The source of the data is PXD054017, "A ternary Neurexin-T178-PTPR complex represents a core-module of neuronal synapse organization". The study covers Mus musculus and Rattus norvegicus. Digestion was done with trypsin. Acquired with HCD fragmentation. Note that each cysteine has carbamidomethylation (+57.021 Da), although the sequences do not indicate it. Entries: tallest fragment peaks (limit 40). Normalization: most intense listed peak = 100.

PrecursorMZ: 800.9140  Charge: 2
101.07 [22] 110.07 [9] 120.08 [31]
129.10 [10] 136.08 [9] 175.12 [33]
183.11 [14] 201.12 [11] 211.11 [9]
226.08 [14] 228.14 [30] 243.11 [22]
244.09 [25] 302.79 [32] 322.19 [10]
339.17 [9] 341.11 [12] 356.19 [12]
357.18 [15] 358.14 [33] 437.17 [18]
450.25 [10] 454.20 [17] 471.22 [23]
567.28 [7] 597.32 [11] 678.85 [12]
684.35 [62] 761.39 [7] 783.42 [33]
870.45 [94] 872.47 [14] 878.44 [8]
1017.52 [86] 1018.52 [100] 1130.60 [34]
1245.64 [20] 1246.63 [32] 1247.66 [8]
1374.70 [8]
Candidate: LNQDLFSVSFQFR
Estimated confidence: 0.99
Other possibilities: none found
Modifications: none
Calculated monoisotopic mass: 1599.8045 Da
Error: +5.6 ppm
Share of listed intensity explained: 78%
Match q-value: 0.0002
Precursor neutral mass: 1599.813 Da
Ions assigned: 101.07 = immonium Q, 120.08 = immonium F, 175.12 = y1, 211.11 = b2-NH3, 228.14 = b2, 243.11 = int NQ, 244.09 = int QD, 322.19 = y2, 339.17 = b3-NH3, 356.19 = b3, 357.18 = int QDL, 358.14 = int NQD, 450.25 = y3, 454.20 = b4-NH3, 471.22 = b4, 567.28 = b5-NH3, 597.32 = y4, 684.35 = y5, 783.42 = y6, 870.45 = y7, 1017.52 = y8, 1018.52 = y8 M+1, 1130.60 = y9, 1245.64 = y10